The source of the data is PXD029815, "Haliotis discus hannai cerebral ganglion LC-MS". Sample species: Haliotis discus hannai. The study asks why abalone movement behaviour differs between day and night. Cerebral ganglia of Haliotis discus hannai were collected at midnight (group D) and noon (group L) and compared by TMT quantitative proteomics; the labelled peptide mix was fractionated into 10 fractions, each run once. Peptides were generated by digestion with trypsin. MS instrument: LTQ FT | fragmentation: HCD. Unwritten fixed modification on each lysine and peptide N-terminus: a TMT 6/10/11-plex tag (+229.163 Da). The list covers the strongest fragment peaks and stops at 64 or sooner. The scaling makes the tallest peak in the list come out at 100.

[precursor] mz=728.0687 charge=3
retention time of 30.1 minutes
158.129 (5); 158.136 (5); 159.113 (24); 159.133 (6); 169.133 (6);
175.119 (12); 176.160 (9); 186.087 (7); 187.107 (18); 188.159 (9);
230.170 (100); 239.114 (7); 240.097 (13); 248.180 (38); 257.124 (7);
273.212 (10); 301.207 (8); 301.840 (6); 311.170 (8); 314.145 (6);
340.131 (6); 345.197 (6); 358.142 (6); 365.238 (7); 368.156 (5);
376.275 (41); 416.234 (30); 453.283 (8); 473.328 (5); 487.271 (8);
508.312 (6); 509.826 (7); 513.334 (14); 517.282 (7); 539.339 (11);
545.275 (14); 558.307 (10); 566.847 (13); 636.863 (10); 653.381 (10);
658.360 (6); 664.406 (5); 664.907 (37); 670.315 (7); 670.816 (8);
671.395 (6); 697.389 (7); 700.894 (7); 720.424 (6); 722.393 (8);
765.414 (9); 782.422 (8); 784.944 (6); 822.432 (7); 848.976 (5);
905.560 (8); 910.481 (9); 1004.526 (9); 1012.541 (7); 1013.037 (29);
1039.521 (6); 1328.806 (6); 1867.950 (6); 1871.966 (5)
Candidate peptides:
  ADELKQEQENYK (prob. 99%)
Modifications: only the fixed ones; Formula: C87[13C]12H159N20[15N]3O31; Explained intensity: 41%; Cleavages seen: 11 of 11; Precursor neutral mass: 2181.184 Da; Termini: one end was not made by the enzyme
Explained peaks: 230.170 = cleaved tag; 273.212 = a1; 301.207 = b1; 376.275 = y1; 416.234 = b2; 508.312 = b5²⁺; 517.282 = a3; 539.339 = y2; 545.275 = b3; 636.863 = b7²⁺; 653.381 = y3; 658.360 = b4; 700.894 = b8²⁺; 722.393 = precursor-NH3³⁺; 765.414 = b9²⁺; 782.422 = y4; 822.432 = b10²⁺; 910.481 = y5; 1039.521 = y6